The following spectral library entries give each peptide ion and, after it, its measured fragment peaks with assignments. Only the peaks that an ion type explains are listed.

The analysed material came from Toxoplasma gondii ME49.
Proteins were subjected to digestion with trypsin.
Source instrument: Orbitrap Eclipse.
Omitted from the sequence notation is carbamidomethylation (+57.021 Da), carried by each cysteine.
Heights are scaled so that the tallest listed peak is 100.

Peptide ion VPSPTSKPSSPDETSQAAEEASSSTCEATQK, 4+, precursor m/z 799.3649
```text
129.101;11 (y(1)-H2O)
147.112;11 (y(1))
169.133;9 (a(2))
173.091;10 (internal-AT)
185.091;11 (internal-PS)
197.128;10 (b(2))
201.086;29 (internal-AE)
216.097;8 (internal-SQ)
241.081;10 (internal-EE-H2O)
258.144;9 (y(2)-NH3)
259.091;21 (internal-EE)
275.170;9 (y(2))
284.160;8 (b(3))
312.119;10 (internal-AEE-H2O)
330.127;16 (internal-AEE)
342.130;7 (internal-PDE)
361.114;7 (internal-CEA)
376.218;35 (y(3))
401.166;8 (internal-AAEE)
419.193;6 (y(7)(2+))
447.254;24 (y(4))
569.291;7 (b(6))
576.299;13 (y(5))
598.319;16 (internal-PSPTSK)
655.316;19 (b(13)(2+))
696.833;11 (b(14)-H2O(2+))
697.389;9 (b(7))
705.837;18 (b(14)(2+))
736.328;46 (y(6))
740.350;20 (b(15)-H2O(2+))
749.360;19 (b(15)(2+))
804.381;16 (b(16)-H2O(2+))
804.880;24 (b(16)-H2O(2+) 13C)
813.383;59 (b(16)(2+))
837.375;48 (y(7))
839.896;27 (b(17)-H2O(2+))
848.902;66 (b(17)(2+))
875.413;20 (b(18)-H2O(2+))
884.419;47 (b(18)(2+))
906.401;8 (y(8)-H2O)
924.405;72 (y(8))
939.934;9 (b(19)-H2O(2+))
948.943;42 (b(19)(2+))
968.497;8 (b(10))
1004.455;9 (b(20)-H2O(2+))
1011.436;70 (y(9))
1013.459;28 (b(20)(2+))
1080.459;21 (y(10)-H2O)
1098.468;100 (y(10))
1169.507;33 (y(11))
1298.552;13 (y(12))
1427.585;8 (y(13))
```
Match probability: 99%

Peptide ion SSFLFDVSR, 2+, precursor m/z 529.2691
```text
86.096;34 (immonium L/I)
120.081;99 (immonium F)
147.076;9 (a(2))
175.070;7 (b(2))
175.119;12 (y(1))
304.130;27 (b(3)-H2O)
322.145;10 (b(3))
361.221;17 (y(3))
476.245;20 (y(4))
623.316;100 (y(5))
736.397;57 (y(6))
883.467;27 (y(7))
```
Match probability: 99%

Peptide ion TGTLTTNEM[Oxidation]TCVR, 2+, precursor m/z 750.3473
```text
133.042;22 (immonium C(cam))
159.075;47 (b(2))
175.119;54 (y(1))
242.113;74 (b(3)-H2O)
260.124;100 (b(3))
345.215;12 (a(4))
355.198;38 (b(4)-H2O)
373.205;13 (b(4))
434.218;17 (y(3))
456.246;19 (b(5)-H2O)
535.265;32 (y(4))
618.302;17 (y(5)-CH4SO)
682.301;28 (y(5))
811.347;30 (y(6))
812.348;31 (y(6) 13C)
861.392;32 (y(7)-CH4SO)
962.436;65 (y(8)-CH4SO)
1026.439;82 (y(8))
1063.484;64 (y(9)-CH4SO)
1127.481;86 (y(9))
```
Match probability: 99%

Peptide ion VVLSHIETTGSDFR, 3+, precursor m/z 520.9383
```text
110.071;52 (immonium H)
120.081;49 (immonium F)
171.149;76 (a(2))
175.119;35 (y(1))
199.144;28 (b(2))
201.123;15 (internal-LS)
225.099;17 (internal-SH)
251.152;20 (internal-HI)
320.174;20 (internal-LSH-H2O)
322.188;100 (y(2))
338.183;43 (internal-LSH)
581.265;22 (y(5))
581.782;42 (y(10)(2+))
625.295;20 (y(11)(2+))
681.837;37 (y(12)(2+))
682.318;23 (y(6))
731.364;25 (y(13)(2+))
783.367;49 (y(7))
894.392;16 (y(8)-H2O)
912.407;84 (y(8))
1025.491;67 (y(9))
```
Match probability: 99%

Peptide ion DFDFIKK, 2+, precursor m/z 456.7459
```text
84.080;23 (immonium K-NH3)
86.096;40 (immonium L/I)
88.039;7 (a(1))
120.080;62 (immonium F)
129.102;43 (y(1)-H2O)
130.086;8 (y(1)-NH3)
147.113;16 (y(1))
235.108;100 (a(2))
242.187;7 (internal-IK)
257.198;9 (y(2)-H2O)
263.103;26 (b(2))
275.209;18 (y(2))
378.131;16 (b(3))
388.293;7 (y(3))
399.232;6 (y(6)(2+))
535.362;19 (y(4))
650.390;46 (y(5))
```
Match probability: 99%